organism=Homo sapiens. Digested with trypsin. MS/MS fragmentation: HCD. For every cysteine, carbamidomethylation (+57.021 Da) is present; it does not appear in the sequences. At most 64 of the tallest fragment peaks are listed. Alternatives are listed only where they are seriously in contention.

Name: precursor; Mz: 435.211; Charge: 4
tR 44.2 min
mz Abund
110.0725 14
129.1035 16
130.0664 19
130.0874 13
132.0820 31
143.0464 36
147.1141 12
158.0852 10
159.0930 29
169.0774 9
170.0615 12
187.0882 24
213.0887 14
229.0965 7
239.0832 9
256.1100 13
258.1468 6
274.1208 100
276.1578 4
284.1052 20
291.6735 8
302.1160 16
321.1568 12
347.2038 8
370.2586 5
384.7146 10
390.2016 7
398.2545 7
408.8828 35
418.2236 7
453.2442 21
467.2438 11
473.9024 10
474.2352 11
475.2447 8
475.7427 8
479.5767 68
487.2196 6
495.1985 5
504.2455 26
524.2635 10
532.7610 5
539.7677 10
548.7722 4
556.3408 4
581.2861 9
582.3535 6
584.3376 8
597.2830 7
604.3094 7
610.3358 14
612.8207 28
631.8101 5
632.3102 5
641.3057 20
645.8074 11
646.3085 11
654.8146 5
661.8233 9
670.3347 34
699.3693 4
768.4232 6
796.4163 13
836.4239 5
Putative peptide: DWPDARGIWHNNEK, probability 99%
Formula: C77H108N24O23; Calculated mass: 1736.8019 Da; Matched intensity: 60%; From protein: Creatine kinase U-type, mitochondrial (CKMT1A, P12532); Protein positions: 243-256; Species: Homo sapiens; Observed mass: 1736.815 Da
Peak labels: {"110.0725": "immonium H", "129.1035": "y1-H2O", "130.0874": "y1-NH3", "147.1141": "y1", "159.0930": "immonium W", "187.0882": "y3-NH3^2", "213.0887": "internal-PD", "229.0965": "internal-NN", "258.1468": "y2-H2O", "274.1208": "a2", "276.1578": "y2", "284.1052": "b2-H2O", "302.1160": "b2", "321.1568": "y5^2", "390.2016": "y3", "398.2545": "internal-ARGI", "408.8828": "y10^3", "479.5767": "y12^3", "487.2196": "y4-NH3", "495.1985": "internal-HNNE", "504.2455": "y4", "604.3094": "y10-NH3^2", "610.3358": "internal-PDARGI", "612.8207": "y10^2", "641.3057": "y5", "661.8233": "y11-NH3^2", "670.3347": "y11^2"}